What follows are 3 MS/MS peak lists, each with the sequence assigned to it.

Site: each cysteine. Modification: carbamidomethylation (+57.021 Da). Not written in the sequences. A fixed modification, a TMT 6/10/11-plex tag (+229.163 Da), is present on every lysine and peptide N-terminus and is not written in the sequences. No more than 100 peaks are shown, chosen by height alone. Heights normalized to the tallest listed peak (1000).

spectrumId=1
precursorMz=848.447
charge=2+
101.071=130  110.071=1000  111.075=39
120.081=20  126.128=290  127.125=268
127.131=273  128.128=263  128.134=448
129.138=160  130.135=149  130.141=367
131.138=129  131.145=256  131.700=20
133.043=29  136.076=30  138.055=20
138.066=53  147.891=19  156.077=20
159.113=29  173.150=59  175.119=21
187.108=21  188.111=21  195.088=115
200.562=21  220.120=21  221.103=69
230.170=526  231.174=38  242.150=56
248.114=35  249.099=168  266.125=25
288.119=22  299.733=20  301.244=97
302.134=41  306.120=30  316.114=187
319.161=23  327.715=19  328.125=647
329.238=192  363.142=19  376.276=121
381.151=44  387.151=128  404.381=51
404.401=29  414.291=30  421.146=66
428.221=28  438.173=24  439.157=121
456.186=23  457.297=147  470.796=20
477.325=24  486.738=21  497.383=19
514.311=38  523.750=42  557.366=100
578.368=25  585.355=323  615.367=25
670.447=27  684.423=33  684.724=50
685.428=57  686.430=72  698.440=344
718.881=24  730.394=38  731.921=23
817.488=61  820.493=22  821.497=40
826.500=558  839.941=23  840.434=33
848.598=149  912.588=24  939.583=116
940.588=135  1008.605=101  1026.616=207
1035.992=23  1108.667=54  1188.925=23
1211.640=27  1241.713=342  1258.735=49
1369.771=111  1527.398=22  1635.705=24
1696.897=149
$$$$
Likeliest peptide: VQQLQISVDQHGD (confidence 99%)
Labelled peaks: 328.125 y3, 456.186 y4, 329.238 b1, 457.297 b2, 585.355 b3, 698.440 b4, 826.500 b5, 939.583 b6, 1026.616 b7, 438.173 y4-H2O, 439.157 y4-NH3, 1008.605 b7-H2O, 1108.667 b8-NH3, 301.244 a1, 557.366 a3, 670.447 a4, 839.941 precursor-NH3++, 159.113 internal-SV-CO, 187.108 internal-SV, 195.088 internal-HG, 242.150 internal-QL, 266.125 internal-QH, 302.134 internal-SVD, 381.151 internal-DQH, 101.071 imm Q, 110.071 imm H, 230.170 tag ion, 126.128 reporter ion, 127.125 reporter ion, 127.131 reporter ion, 128.128 reporter ion, 128.134 reporter ion, 129.138 reporter ion, 130.135 reporter ion, 130.141 reporter ion, 131.138 reporter ion, 131.145 reporter ion, 111.075 imm H iso1, 231.174 tag ion iso1, 940.588 b6 iso1

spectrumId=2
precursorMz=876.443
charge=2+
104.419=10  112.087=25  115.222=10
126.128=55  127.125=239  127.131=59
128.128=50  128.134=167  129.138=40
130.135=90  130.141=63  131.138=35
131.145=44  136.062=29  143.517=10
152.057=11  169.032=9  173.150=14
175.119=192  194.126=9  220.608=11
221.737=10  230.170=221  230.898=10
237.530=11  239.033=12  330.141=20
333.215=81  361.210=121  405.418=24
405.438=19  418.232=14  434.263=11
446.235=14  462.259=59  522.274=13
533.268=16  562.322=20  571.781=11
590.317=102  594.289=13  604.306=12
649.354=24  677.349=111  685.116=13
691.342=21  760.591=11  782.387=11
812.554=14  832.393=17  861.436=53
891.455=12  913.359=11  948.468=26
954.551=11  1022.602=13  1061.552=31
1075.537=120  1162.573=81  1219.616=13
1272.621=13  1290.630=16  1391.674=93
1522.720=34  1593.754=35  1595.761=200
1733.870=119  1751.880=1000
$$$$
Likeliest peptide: MTQSPSSLSASVGDR (confidence 99%)
Labelled peaks: 175.119 y1, 446.235 y4, 533.268 y5, 604.306 y6, 691.342 y7, 891.455 y9, 1075.537 y11, 1162.573 y12, 1290.630 y13, 1391.674 y14, 361.210 b1, 462.259 b2, 590.317 b3, 677.349 b4, 861.436 b6, 948.468 b7, 1061.552 b8, 1219.616 b10, 330.141 y3-NH3, 1272.621 y13-H2O, 333.215 a1, 434.263 a2, 562.322 a3, 649.354 a4, 1751.880 precursor, 112.087 imm R-NH3, 230.170 tag ion, 126.128 reporter ion, 127.125 reporter ion, 127.131 reporter ion, 128.128 reporter ion, 128.134 reporter ion, 129.138 reporter ion, 130.135 reporter ion, 130.141 reporter ion, 131.138 reporter ion, 131.145 reporter ion

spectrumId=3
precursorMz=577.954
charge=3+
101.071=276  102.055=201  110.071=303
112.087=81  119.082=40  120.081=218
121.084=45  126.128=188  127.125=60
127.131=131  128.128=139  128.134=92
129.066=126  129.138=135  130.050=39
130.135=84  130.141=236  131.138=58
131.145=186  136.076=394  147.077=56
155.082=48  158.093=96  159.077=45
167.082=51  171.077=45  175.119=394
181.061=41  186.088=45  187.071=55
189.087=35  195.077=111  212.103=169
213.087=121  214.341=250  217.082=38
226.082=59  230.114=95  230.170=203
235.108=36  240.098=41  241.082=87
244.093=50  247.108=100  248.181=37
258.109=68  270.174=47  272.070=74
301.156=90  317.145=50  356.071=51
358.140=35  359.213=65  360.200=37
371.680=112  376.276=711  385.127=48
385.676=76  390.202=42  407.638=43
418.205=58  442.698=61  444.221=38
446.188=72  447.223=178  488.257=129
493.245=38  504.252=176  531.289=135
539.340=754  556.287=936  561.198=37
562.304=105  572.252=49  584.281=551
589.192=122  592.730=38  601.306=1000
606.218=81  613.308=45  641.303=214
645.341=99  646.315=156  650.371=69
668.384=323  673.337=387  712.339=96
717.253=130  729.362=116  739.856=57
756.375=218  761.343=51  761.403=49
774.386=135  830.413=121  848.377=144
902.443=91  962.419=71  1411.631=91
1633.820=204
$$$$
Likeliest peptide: EQ[+0.9840]GQTQTQPGSGQR (confidence 95%)
Labelled peaks: 175.119 y1, 360.200 y3, 504.252 y5, 601.306 y6, 301.156 y6++, 729.362 y7, 830.413 y8, 359.213 b1, 488.257 b2, 673.337 b4, 774.386 b5, 902.443 b6, 158.093 y1-NH3, 584.281 y6-NH3, 712.339 y7-NH3, 756.375 b5-H2O, 645.341 a4, 101.071 imm Q, 102.055 imm E, 112.087 imm R-NH3, 230.170 tag ion, 126.128 reporter ion, 127.125 reporter ion, 127.131 reporter ion, 128.128 reporter ion, 128.134 reporter ion, 129.138 reporter ion, 130.135 reporter ion, 130.141 reporter ion, 131.138 reporter ion, 131.145 reporter ion

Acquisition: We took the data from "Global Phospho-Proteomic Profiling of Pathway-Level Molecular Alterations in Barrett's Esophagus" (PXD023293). Sample origin: Homo sapiens. Digestion protease: trypsin. Data acquired on Q Exactive HF-X. Multiply charged fragments may be listed at their singly charged m/z, since the data were charge-deconvoluted.